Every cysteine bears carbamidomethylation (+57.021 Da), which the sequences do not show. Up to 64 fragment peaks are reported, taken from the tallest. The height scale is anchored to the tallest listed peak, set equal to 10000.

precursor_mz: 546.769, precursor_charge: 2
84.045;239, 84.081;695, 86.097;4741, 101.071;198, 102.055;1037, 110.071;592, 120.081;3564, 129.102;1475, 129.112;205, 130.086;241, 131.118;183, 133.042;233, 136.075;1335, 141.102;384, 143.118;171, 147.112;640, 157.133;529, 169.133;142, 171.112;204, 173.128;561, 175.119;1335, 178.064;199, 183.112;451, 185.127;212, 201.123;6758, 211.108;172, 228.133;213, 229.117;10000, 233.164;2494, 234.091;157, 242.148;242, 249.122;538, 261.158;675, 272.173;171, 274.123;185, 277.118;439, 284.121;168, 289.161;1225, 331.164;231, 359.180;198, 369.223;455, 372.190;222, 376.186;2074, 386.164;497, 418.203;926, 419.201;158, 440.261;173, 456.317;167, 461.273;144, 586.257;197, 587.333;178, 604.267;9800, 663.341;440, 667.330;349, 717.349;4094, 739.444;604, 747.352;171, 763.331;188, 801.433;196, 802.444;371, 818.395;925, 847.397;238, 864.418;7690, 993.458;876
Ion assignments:
y1	175.119
y2	289.161
y3	418.203
y4++	274.123
y5	604.267
y6	717.349
y6++	359.180
y7	864.418
y8	993.458
b2	229.117
b3	376.186
y5-H2O	586.257
y7-NH3	847.397
b2-H2O	211.108
a2	201.123
internal LG-CO	143.118
internal LG	171.112
internal FL-CO	233.164
internal EF-CO	249.122
internal FL	261.158
internal EF	277.118
immonium E-H2O	84.045
immonium L/I	86.097
immonium E	102.055
immonium F	120.081
immonium R	129.112
Putative peptide: VEFLGEENR
Confidence: firm, 99%
Alternatives: none found
Theoretical neutral mass: 1091.5247 Da
Intensity explained: 81%
Bonds covered: 8 of 8
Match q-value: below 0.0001
Source protein: Small ribosomal subunit protein eS28 (100114027, A0A7M7LJU3)
Protein positions: 28-36
Species: Nasonia vitripennis
Neutral mass: 1091.523 Da

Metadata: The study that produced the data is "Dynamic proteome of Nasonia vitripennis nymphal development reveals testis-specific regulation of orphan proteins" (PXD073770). This sample is of Nasonia vitripennis origin. Protease: trypsin. Note that the instrument was Q Exactive HF.